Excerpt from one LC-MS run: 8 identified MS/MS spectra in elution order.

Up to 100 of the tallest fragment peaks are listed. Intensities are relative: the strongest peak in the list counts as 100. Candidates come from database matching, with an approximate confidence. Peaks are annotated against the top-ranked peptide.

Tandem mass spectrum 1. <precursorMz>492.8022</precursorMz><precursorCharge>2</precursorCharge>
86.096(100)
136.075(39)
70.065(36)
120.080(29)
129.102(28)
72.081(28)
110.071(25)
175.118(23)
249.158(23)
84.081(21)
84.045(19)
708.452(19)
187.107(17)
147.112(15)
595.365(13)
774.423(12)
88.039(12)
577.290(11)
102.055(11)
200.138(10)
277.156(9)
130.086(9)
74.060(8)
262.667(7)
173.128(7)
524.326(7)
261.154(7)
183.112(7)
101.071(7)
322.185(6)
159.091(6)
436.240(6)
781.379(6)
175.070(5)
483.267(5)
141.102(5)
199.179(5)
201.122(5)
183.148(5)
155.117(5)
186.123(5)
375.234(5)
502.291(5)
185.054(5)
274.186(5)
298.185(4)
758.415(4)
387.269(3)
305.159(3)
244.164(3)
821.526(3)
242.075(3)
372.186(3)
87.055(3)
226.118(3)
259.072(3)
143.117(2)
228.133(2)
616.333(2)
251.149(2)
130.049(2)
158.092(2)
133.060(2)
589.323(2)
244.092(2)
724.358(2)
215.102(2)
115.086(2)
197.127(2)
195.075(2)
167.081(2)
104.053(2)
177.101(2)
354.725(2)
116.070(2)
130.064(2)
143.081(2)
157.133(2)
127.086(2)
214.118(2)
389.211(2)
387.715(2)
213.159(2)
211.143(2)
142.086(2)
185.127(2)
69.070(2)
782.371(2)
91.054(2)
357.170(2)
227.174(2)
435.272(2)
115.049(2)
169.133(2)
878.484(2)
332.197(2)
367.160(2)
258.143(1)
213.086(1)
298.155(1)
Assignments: [(86.10, "L/I immonium"), (136.08, "Y immonium"), (72.08, "V immonium"), (110.07, "H immonium"), (175.12, "y1"), (249.16, "a2"), (708.45, "y6"), (595.37, "y5"), (277.16, "b2"), (262.67, "y4++"), (524.33, "y4"), (322.19, "internal LAH"), (199.18, "internal LL-CO"), (274.19, "y2"), (298.19, "y5++"), (387.27, "y3"), (821.53, "y7"), (251.15, "internal HL"), (158.09, "y1-NH3"), (354.73, "y6++"), (157.13, "internal LA-CO"), (213.16, "internal LV"), (185.13, "internal LA"), (227.17, "internal LL"), (435.27, "internal LLAH")]
Possible identities:
1. YLLAHLVR (confidence 99%)
Modified residues: none
Calculated monoisotopic mass: 983.5916 Da
Bonds covered: 7 of 7
Protein's organism: Mytilus edulis

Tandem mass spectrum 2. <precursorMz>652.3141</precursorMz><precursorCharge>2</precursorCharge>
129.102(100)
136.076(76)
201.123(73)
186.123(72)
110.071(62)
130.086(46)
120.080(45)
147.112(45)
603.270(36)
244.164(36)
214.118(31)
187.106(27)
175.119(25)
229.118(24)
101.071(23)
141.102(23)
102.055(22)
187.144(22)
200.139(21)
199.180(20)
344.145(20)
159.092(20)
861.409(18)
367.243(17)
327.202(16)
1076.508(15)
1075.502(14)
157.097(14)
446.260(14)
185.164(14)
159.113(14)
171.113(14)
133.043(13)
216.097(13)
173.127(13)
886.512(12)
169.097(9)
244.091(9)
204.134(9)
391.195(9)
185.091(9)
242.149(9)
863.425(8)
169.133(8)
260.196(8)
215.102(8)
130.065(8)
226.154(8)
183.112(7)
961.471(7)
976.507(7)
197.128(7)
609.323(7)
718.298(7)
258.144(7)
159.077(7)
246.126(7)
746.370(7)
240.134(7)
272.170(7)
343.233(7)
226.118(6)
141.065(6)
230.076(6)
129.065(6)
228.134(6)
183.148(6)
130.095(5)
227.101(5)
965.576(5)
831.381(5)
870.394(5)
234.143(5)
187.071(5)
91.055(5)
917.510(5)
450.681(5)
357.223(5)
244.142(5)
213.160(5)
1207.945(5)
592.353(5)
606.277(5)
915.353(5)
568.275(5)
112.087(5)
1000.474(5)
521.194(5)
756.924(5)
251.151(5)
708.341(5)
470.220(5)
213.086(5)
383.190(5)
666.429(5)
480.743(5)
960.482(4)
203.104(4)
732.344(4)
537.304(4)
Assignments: [(129.10, "y1-H2O"), (136.08, "Y immonium"), (201.12, "a2"), (110.07, "H immonium"), (130.09, "y1-NH3"), (147.11, "y1"), (229.12, "b2"), (102.06, "E immonium"), (344.15, "b3"), (861.41, "y7"), (1076.51, "y9 isotope"), (1075.50, "y9"), (446.26, "y4"), (609.32, "y5"), (258.14, "y2-H2O"), (480.74, "y8++"), (960.48, "y8")]
Possible identities:
1. DLDVDHYGLEK (confidence 99%)
Modified residues: none
Calculated monoisotopic mass: 1302.6092 Da
Bonds covered: 6 of 10
Protein's organism: Mytilus edulis
Probably co-isolated: NVLLNDQYVPK, 2+, precursor 651.86. Ions: b2 214.12, y2 244.16, b3 327.20, y3 343.23, y7 863.43, y8 976.51

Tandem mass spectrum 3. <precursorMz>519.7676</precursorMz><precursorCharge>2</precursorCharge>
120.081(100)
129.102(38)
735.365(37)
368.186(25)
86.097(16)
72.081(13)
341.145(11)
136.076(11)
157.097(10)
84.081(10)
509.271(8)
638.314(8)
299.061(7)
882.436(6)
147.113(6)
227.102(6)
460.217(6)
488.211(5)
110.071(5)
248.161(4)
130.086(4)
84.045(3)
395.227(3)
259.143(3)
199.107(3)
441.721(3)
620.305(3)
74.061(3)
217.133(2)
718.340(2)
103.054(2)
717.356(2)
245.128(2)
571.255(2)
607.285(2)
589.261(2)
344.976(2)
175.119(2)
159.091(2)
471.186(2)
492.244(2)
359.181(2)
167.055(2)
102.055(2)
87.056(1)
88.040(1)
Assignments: [(120.08, "F immonium"), (129.10, "a2"), (735.37, "y6"), (368.19, "y6++"), (72.08, "V immonium"), (341.15, "internal PEN"), (157.10, "b2"), (84.08, "K-NH3 immonium"), (509.27, "y4"), (638.31, "y5"), (882.44, "y7"), (147.11, "y1"), (227.10, "internal PE"), (488.21, "internal FPEN"), (248.16, "y2"), (130.09, "y1-NH3"), (84.05, "E-H2O immonium"), (395.23, "y3"), (199.11, "internal PE-CO"), (441.72, "y7++"), (620.31, "y5-H2O"), (74.06, "T immonium"), (217.13, "internal FP-CO"), (718.34, "y6-NH3"), (717.36, "y6-H2O"), (245.13, "internal FP"), (589.26, "internal PENFT"), (492.24, "y4-NH3"), (359.18, "y6-H2O++"), (102.06, "E immonium"), (87.06, "N immonium")]
Possible identities:
1. GVFPENFTK (confidence 99%)
Modified residues: none
Calculated monoisotopic mass: 1037.5182 Da
Bonds covered: 7 of 8
Protein's organism: Mytilus edulis

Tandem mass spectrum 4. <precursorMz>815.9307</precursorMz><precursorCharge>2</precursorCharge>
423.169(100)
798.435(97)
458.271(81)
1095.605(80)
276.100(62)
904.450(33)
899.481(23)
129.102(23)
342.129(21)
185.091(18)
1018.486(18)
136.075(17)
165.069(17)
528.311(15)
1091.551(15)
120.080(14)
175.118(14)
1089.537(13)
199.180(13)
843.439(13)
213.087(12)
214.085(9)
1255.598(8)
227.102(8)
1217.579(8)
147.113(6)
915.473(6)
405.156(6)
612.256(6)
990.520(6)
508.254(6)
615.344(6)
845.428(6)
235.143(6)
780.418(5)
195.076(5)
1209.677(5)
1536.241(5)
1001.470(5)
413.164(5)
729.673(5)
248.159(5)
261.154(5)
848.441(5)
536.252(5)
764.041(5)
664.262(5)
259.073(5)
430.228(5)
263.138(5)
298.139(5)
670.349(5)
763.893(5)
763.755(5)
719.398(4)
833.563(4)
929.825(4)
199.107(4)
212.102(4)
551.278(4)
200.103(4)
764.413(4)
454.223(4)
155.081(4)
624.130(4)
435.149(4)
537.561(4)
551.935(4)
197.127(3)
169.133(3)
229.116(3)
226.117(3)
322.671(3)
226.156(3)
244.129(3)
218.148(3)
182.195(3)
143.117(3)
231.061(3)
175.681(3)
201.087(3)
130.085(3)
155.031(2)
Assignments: [(423.17, "b3"), (798.44, "y7"), (1095.61, "y10"), (276.10, "b2"), (899.48, "y8"), (129.10, "y1-H2O"), (120.08, "F immonium"), (147.11, "y1"), (405.16, "b3-H2O"), (508.25, "a4"), (780.42, "y7-H2O"), (248.16, "y2"), (536.25, "b4"), (259.07, "b2-NH3"), (199.11, "internal TP"), (212.10, "b2-CH4SO"), (551.28, "internal PPVQE"), (197.13, "internal PV"), (169.13, "internal PV-CO"), (130.09, "y1-NH3")]
Possible identities:
1. M(ox)QFIPVTPPVQETK (confidence 99%)
Modified residues: oxidation on M1
Calculated monoisotopic mass: 1629.8436 Da
Bonds covered: 7 of 13
Protein's organism: Mytilus edulis

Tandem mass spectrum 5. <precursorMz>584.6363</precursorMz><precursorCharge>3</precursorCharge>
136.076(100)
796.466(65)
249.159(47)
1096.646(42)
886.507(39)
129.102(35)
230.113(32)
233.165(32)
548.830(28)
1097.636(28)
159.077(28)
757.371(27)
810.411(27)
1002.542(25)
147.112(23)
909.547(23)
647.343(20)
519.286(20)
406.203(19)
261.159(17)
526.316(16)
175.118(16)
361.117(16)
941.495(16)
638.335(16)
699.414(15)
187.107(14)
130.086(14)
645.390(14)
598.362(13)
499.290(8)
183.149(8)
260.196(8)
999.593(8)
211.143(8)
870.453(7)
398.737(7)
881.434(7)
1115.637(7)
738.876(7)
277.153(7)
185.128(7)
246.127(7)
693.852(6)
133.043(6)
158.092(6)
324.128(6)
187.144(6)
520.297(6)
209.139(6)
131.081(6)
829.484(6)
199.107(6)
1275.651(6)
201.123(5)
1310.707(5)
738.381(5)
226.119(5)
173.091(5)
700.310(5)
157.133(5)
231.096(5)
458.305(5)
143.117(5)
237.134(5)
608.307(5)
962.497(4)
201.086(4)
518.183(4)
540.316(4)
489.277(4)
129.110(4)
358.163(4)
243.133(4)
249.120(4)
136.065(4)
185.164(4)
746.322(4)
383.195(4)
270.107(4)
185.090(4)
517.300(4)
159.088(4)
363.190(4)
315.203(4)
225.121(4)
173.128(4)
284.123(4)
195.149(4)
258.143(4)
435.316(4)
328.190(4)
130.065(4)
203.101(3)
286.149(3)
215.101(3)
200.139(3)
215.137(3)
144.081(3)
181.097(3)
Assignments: [(136.08, "Y immonium"), (249.16, "a2"), (129.10, "y1-H2O"), (1097.64, "y9-H2O"), (1002.54, "y8"), (147.11, "y1"), (361.12, "internal AEC(cam)"), (638.34, "y10++"), (130.09, "y1-NH3"), (645.39, "y5"), (499.29, "y4-H2O"), (260.20, "y2"), (1115.64, "y9"), (277.15, "b2"), (693.85, "y11-H2O++"), (133.04, "C(cam) immonium"), (1275.65, "y10"), (738.38, "y12++"), (358.16, "internal IDE"), (517.30, "y4")]
Possible identities:
1. YIAEC(cam)IDEIKQELK (confidence 99%)
Modified residues: carbamidomethylation on C5
Calculated monoisotopic mass: 1750.8811 Da
Bonds covered: 8 of 13
Protein's organism: Mytilus edulis

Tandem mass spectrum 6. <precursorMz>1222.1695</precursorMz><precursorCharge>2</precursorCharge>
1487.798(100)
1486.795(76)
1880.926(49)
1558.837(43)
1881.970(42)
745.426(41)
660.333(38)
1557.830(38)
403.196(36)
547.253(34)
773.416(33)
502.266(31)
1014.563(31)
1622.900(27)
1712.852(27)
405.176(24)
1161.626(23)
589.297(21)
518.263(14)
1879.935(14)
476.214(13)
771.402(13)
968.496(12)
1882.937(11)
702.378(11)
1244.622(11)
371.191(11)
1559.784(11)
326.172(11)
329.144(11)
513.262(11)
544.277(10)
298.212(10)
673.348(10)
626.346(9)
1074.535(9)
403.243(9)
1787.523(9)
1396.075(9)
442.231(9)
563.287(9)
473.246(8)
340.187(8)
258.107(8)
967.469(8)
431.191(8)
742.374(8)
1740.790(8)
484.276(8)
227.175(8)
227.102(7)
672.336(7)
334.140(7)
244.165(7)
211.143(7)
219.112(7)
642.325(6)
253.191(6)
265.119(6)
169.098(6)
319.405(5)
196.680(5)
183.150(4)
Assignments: [(1487.80, "y14 isotope"), (1486.80, "y14"), (1558.84, "y15 isotope"), (745.43, "y7"), (1557.83, "y15"), (403.20, "internal APAY"), (773.42, "b8"), (502.27, "internal PAYAV"), (1014.56, "y10"), (405.18, "internal AFAD"), (1161.63, "y11"), (702.38, "b7"), (371.19, "internal DAAI"), (326.17, "internal PID"), (329.14, "internal ADAA"), (298.21, "b3"), (258.11, "internal ADA"), (227.18, "b2"), (334.14, "internal FAD"), (244.17, "y2")]
Possible identities:
1. IIAFADAAIAPIDFPTAPAYAVPK (confidence 90%)
Modified residues: none
Calculated monoisotopic mass: 2442.3199 Da
Bonds covered: 10 of 23
Protein's organism: Mytilus edulis

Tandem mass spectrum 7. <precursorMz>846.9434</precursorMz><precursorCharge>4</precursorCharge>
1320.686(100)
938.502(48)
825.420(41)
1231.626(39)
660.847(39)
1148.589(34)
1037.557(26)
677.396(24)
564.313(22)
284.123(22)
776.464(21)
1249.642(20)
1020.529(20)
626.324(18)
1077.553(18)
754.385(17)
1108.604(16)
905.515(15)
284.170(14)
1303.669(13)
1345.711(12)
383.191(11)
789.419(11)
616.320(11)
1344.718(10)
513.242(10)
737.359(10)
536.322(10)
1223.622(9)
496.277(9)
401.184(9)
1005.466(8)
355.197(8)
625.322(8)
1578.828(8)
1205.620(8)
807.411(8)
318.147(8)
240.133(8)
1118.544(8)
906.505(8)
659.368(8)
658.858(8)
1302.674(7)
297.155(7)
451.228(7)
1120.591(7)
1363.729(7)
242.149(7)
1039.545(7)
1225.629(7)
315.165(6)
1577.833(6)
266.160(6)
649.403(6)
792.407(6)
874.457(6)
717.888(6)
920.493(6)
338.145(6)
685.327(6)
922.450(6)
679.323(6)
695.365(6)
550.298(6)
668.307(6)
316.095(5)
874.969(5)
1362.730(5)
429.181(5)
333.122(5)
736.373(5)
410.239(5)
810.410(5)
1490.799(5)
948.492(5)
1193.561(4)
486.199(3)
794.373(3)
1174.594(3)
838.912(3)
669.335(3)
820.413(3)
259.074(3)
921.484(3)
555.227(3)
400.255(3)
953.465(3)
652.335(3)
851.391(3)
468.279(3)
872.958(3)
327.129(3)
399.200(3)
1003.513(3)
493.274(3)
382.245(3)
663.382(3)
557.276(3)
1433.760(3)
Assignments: [(1320.69, "y12"), (938.50, "y8"), (825.42, "y7"), (1231.63, "b12-H2O"), (660.85, "y12++"), (1148.59, "b11"), (1037.56, "y9"), (677.40, "b6"), (564.31, "b5"), (284.12, "internal PDA"), (776.46, "b7"), (1249.64, "b12"), (1020.53, "b9"), (626.32, "y5"), (1077.55, "b10"), (754.39, "y6"), (1108.60, "y10"), (905.52, "b8"), (284.17, "y2"), (1303.67, "y12-NH3"), (1345.71, "b13-H2O isotope"), (383.19, "internal PDAV"), (789.42, "y15++"), (616.32, "b12-H2O++"), (1344.72, "b13-H2O"), (513.24, "y4"), (737.36, "y6-NH3"), (1223.62, "y11"), (496.28, "internal PDAVL"), (355.20, "internal GSIP"), (625.32, "b12++"), (1578.83, "y15 isotope"), (1205.62, "y11-H2O"), (807.41, "y7-H2O"), (318.15, "internal M(ox)GI"), (1302.67, "y12-H2O"), (451.23, "internal IAEH"), (1120.59, "a11"), (1363.73, "b13 isotope"), (242.15, "internal LQ"), (315.17, "internal GIGS"), (1577.83, "y15"), (266.16, "y2-H2O"), (649.40, "a6"), (874.46, "y17++"), (920.49, "y8-H2O"), (338.15, "internal AEH"), (1362.73, "b13"), (333.12, "internal QM(ox)G"), (736.37, "y6-H2O"), (810.41, "b15-H2O++"), (1490.80, "b14"), (1174.59, "b23++"), (838.91, "b16-H2O++"), (921.48, "y8-NH3"), (652.34, "y12-NH3++"), (399.20, "y3"), (1003.51, "y19-NH3++"), (1433.76, "y13")]
Possible identities:
1. LIAEHLVEDGATLQM(ox)GIGSIPDAVLAQLNDHK (confidence 99%)
Modified residues: oxidation on M15
Calculated monoisotopic mass: 3383.7395 Da
Bonds covered: 24 of 31

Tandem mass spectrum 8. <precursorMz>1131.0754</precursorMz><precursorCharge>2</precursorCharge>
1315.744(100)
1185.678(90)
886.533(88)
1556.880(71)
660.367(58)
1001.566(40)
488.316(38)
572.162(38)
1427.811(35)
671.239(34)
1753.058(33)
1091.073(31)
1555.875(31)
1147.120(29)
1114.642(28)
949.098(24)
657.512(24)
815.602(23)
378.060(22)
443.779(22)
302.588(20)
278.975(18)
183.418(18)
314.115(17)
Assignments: [(1185.68, "y11"), (886.53, "y8"), (660.37, "y6"), (1001.57, "y9"), (488.32, "y4"), (1427.81, "y13"), (1555.88, "y14"), (1114.64, "y10")]
Possible identities:
1. QEDM(ox)SVQLEALDILGDLLSR (confidence 90%)
Modified residues: oxidation on M4
Calculated monoisotopic mass: 2260.1257 Da
Bonds covered: 8 of 19
Protein's organism: Mytilus edulis

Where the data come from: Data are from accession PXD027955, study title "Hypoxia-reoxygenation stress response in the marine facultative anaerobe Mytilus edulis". The sample under study is from Mytilus edulis. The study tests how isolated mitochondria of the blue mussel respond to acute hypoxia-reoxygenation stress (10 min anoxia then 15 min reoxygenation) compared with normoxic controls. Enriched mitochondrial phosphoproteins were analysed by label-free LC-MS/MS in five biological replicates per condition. Recorded for this sample: material: digestive gland mitochondria; extract: phosphoprotein enrichment; treatment: normoxic control. Proteolysis was carried out with trypsin. Instrument used: Q Exactive.